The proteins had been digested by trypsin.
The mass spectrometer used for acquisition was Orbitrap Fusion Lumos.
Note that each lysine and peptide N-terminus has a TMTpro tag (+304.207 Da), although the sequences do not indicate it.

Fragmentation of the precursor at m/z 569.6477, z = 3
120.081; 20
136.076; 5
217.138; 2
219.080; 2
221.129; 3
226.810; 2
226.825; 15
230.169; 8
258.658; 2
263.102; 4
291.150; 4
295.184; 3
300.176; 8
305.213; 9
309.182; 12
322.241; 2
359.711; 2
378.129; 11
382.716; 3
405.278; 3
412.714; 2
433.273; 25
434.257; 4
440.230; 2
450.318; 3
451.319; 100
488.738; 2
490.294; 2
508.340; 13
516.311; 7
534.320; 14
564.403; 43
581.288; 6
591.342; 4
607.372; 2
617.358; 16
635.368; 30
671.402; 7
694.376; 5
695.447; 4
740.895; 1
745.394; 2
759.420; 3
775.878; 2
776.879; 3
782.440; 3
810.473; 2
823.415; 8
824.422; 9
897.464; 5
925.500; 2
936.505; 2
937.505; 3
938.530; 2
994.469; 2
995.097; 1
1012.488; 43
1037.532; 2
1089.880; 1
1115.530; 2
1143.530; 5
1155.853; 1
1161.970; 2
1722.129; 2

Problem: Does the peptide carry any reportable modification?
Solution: Yes, deamidation on N5.

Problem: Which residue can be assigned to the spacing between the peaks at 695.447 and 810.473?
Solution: Gap of 115.026 observed, consistent with residue mass 115.027 for aspartate (D).

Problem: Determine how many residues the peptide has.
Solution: 9 residues in total.

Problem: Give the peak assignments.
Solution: {"y1": 451.319, "y2": 564.403, "b6": 1012.488, "b3": 635.368, "b1": 433.273, "F immonium": 120.081, "b3-H2O": 617.358, "b2": 534.320, "int FN(deam)D": 378.129, "cleaved tag": 305.213, "b2-H2O": 516.311, "b5": 897.464, "b7": 1143.530, "int FN(deam)": 263.102, "y3": 695.447, "a1": 405.278, "b4": 782.440, "a3": 607.372, "y4": 810.473, "y5": 925.500, "a7": 1115.530}

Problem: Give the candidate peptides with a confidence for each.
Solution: QTTFN(deam)DMIK (secure, 99%)